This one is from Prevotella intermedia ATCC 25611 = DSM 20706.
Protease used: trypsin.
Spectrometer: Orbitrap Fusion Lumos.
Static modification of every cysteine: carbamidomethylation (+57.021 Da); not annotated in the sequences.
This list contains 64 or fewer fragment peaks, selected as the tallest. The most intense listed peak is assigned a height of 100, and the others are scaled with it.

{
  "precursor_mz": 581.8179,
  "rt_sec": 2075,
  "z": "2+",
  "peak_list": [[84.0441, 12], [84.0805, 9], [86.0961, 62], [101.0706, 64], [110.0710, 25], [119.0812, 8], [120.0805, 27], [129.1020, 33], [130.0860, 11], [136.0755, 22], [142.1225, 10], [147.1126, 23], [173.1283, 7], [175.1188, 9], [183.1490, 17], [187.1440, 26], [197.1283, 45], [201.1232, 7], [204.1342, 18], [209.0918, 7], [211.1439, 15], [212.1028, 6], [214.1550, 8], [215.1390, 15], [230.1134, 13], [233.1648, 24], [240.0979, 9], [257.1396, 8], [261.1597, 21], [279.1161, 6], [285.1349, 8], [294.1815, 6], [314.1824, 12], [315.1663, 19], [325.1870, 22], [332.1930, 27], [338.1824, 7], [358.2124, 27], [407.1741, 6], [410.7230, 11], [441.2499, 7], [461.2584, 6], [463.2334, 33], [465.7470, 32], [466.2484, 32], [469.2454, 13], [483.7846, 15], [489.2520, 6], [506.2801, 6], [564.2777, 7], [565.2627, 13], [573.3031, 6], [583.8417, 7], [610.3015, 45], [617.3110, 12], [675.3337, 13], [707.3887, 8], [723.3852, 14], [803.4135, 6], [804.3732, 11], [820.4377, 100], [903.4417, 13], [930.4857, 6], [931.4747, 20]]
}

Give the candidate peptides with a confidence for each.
{"LTQPIFMQGK": 0.99}

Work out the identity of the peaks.
84.04 -> imm(Q-NH3), 84.08 -> imm(K-NH3), 86.10 -> imm(L/I), 101.07 -> imm(Q), 120.08 -> imm(F), 129.10 -> y1-H2O, 130.09 -> y1-NH3, 147.11 -> y1, 183.15 -> internal PI-CO, 187.14 -> a2, 197.13 -> b2-H2O, 204.13 -> y2, 211.14 -> internal PI, 212.10 -> internal TQ-H2O, 215.14 -> b2, 230.11 -> internal TQ, 233.16 -> internal IF-CO, 261.16 -> internal IF, 279.12 -> internal FM, 314.18 -> y3-H2O, 315.17 -> y3-NH3, 325.19 -> b3-H2O, 332.19 -> y3, 358.21 -> internal PIF, 407.17 -> internal FMQ, 410.72 -> y7++, 463.23 -> y4, 489.25 -> internal PIFM, 573.30 -> precursor-NH3++, 610.30 -> y5, 617.31 -> internal PIFMQ, 723.39 -> y6, 803.41 -> y7-NH3, 820.44 -> y7, 931.47 -> y8-NH3

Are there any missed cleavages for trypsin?
No missed cleavages.

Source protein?
Efflux transporter outer membrane subunit (D2S45_00540, A0A3R8G7R4), residues 338 to 347; number of other genes with the same peptide: 13.

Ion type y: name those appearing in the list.
y1, y2, y3, y4, y5, y6 and y7.

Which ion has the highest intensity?
m/z 820.4377 is labelled y7, which refers to the last 7 residues (PIFMQGK), charge 1+.